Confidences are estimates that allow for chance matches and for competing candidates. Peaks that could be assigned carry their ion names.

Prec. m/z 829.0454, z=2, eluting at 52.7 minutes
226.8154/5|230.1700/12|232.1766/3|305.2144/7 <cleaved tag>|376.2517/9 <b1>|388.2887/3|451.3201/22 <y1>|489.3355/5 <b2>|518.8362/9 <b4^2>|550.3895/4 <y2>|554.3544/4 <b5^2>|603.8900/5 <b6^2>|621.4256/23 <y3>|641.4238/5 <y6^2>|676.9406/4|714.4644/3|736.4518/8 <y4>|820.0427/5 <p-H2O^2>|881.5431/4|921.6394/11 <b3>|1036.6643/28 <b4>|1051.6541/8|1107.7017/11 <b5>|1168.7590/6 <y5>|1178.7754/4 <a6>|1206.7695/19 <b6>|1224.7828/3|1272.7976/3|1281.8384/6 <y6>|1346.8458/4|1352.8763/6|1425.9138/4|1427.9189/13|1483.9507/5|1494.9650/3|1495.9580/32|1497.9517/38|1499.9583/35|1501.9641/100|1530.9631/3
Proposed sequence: [TMTpro]-ALK[TMTpro]DAVK[TMTpro]
Conf.: 99%
Chemical formula: C57[13C]21H136N12[15N]6O19
Calculated mass: 1656.0756 Da
Precursor mass error: +0.4 ppm

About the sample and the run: Proteins were digested with trypsin. The spectra were recorded on Orbitrap Fusion Lumos.